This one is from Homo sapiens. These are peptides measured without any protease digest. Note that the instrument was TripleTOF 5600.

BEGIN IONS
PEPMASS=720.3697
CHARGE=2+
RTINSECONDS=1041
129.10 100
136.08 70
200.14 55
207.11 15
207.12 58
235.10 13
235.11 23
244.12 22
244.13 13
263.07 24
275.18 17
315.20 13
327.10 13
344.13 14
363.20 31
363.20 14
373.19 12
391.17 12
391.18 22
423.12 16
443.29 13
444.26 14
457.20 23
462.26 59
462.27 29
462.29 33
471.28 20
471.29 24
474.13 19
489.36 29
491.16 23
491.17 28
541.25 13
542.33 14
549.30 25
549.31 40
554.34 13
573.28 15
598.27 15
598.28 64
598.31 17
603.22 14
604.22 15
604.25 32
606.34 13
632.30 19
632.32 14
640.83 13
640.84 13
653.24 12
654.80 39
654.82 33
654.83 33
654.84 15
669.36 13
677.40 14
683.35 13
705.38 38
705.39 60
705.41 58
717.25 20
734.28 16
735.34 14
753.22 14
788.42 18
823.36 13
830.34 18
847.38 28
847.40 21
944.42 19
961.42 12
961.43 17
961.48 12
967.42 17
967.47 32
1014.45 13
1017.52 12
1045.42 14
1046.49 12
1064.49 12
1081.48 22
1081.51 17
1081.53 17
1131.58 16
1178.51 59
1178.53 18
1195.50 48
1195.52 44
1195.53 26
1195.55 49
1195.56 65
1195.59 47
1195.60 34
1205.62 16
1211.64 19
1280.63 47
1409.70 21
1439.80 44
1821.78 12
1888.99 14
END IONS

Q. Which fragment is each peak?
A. y6 735.34, y11 1205.62, b2 +YA 235.11, b3 +K 363.20, b4 +V 462.27, b5 +S 549.30, b6 +G 606.34, b7 +V 705.39, b9 +M[Oxidation]D 967.47, b10 +N 1081.51, b10 2+ 541.25, b11 +N 1195.55, b11 2+ 598.27, b12 2+ +I 654.82, y9-NH3 961.43, b4-H2O 444.26, b10-NH3 1064.49, b11-NH3 1178.51, a2 207.12, a7 677.40, int(VSG) 244.13, int(KVS) 315.20, int(DNN) 344.13, int(SGVM[Oxidation]) 391.17, int(DNNI) 457.20, int(M[Oxidation]DNN) 491.16, imm. Y 136.08

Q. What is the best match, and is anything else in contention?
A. YAKVSGVM[Oxidation]DNNIL (prob. 0.99)

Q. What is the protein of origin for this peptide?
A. Prolactin receptor (PRLR, P16471), residues 546 to 558.

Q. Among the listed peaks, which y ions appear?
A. y6 and y11.

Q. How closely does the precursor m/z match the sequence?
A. Since the calculated m/z is 720.3636, the error works out to +8.5 ppm.